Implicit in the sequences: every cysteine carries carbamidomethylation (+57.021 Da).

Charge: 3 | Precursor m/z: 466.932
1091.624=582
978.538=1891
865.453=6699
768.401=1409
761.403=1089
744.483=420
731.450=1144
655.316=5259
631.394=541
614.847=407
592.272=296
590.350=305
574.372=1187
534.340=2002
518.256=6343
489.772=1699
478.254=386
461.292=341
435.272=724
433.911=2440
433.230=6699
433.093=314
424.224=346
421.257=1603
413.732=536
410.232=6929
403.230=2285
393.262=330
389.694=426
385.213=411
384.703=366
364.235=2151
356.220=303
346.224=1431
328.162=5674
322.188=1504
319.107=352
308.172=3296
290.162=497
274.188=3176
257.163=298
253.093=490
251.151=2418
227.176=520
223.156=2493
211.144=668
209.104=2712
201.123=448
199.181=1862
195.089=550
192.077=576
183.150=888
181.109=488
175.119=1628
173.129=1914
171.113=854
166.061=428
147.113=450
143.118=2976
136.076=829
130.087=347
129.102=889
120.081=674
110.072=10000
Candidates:
#1 VAHIIPLHDEVR: firm
Modifications: none | Formula: C63H103N19O17 | Calculated monoisotopic mass: 1397.7779 Da | Intensity explained: 86% | Cleavages seen: 11 of 11 | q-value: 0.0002 | Source protein: NADH dehydrogenase subunit II-related protein (VC_0023, Q9KVW5) | Location: 55-66 | Species: Vibrio cholerae | Observed mass: 1397.774 Da | Residues whose order the peaks leave open: none
Matched peaks:
1091.624=582 "y9"
978.538=1891 "y8"
865.453=6699 "y7"
768.401=1409 "y6"
761.403=1089 "none"
744.483=420 "b7"
731.450=1144 "none"
655.316=5259 "y5"
631.394=541 "b6"
614.847=407 "y10(2+)"
592.272=296 "internal-PLHDE"
590.350=305 "none"
574.372=1187 "none"
534.340=2002 "b5"
518.256=6343 "y4"
489.772=1699 "y8(2+)"
478.254=386 "none"
461.292=341 "none"
435.272=724 "internal-AHII"
433.911=2440 "y11(3+)"
433.230=6699 "y7(2+)"
433.093=314 "none"
424.224=346 "y7-18(2+)"
421.257=1603 "b4"
413.732=536 "none"
410.232=6929 "y10(3+)"
403.230=2285 "y3"
393.262=330 "a4"
389.694=426 "none"
385.213=411 "none"
384.703=366 "y6(2+)"
364.235=2151 "internal-HII"
356.220=303 "none"
346.224=1431 "none"
328.162=5674 "y5(2+)"
322.188=1504 "internal-AHI"
319.107=352 "none"
308.172=3296 "b3"
290.162=497 "b3-18"
274.188=3176 "y2"
257.163=298 "y2-17"
253.093=490 "internal-HD"
251.151=2418 "internal-HI"
227.176=520 "internal-II"
223.156=2493 "internal-HI-28"
211.144=668 "internal-IP"
209.104=2712 "internal-AH"
201.123=448 "none"
199.181=1862 "internal-II-28"
195.089=550 "none"
192.077=576 "none"
183.150=888 "internal-IP-28"
181.109=488 "internal-AH-28"
175.119=1628 "y1"
173.129=1914 "none"
171.113=854 "b2"
166.061=428 "none"
147.113=450 "none"
143.118=2976 "a2"
136.076=829 "none"
130.087=347 "none"
129.102=889 "none"
120.081=674 "none"
110.072=10000 "Imm-H"

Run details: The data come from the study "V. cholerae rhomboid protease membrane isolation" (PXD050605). Species: Vibrio cholerae O1 biovar El Tor str. N16961. Experimental condition: strain: N16961; material: membrane fraction; fraction: gel band 10. The enzyme used for digestion was trypsin. Acquisition instrument: Orbitrap Fusion Lumos.